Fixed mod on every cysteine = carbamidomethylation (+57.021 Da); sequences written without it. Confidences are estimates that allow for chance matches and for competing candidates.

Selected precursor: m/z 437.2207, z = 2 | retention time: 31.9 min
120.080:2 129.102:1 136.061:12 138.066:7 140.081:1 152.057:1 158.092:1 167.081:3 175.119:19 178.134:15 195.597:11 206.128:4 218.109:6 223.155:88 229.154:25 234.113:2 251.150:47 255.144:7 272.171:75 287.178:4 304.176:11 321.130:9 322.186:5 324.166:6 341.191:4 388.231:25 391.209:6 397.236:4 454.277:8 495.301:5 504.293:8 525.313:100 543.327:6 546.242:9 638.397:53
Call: HIALS[Phospho]PR
Probability: 60%
Next best: HLALS[Phospho]PR - 40%
Precursor neutral mass: 872.427 Da
Annotated peaks under the best match:
- y1, 175.119
- y2, 272.171
- b2, 251.150
- b3, 322.186
- y1-NH3, 158.092
- y2-NH3, 255.144
- y3-H3PO4, 341.191
- y4-H3PO4, 454.277
- y5-H3PO4, 525.313
- y6-H3PO4, 638.397
- b3-H2O, 304.176
- b5-H3PO4, 504.293
- a2, 223.155
- p-H3PO4^2, 388.231

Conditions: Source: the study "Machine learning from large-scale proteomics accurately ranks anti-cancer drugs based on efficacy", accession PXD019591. organism=Homo sapiens. Sample details: material: cancer cell line. enzyme=trypsin. MS instrument: Q Exactive Plus.